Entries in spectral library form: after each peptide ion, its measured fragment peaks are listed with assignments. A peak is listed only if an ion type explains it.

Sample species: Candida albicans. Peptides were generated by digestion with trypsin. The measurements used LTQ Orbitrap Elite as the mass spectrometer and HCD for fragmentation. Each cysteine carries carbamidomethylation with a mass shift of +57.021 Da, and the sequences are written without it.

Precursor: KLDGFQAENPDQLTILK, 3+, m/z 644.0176
1003.489 | 12 "b9"; 927.557 | 37 "y8"; 889.447 | 15 "b8"; 830.504 | 15 "y7"; 760.405 | 24 "b7"; 715.475 | 13 "y6";
689.365 | 21 "b6"; 561.308 | 24 "b5"; 474.331 | 12 "y4"; 464.282 | 31 "y8++"; 341.148 | 19 "int ENP"; 260.198 | 22 "y2";
147.114 | 50 "y1"; 130.087 | 21 "y1-NH3"; 129.103 | 60 "y1-H2O"; 120.082 | 100 "Imm-F"; 102.056 | 38 "Imm-E"; 101.072 | 30 "Imm-Q"
Est. probability: 99%

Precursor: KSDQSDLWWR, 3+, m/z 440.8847
775.388 | 8 "y5"; 661.279 | 40 "b6"; 660.366 | 23 "y4"; 643.270 | 7 "b6-H2O"; 547.281 | 90 "y3"; 459.221 | 7 "b4";
361.200 | 85 "y2"; 344.173 | 16 "y2-NH3"; 331.163 | 13 "b3"; 175.120 | 74 "y1"; 159.093 | 100 "Imm-W"; 158.093 | 11 "y1-NH3";
101.072 | 9 "Imm-Q"
Est. probability: 99%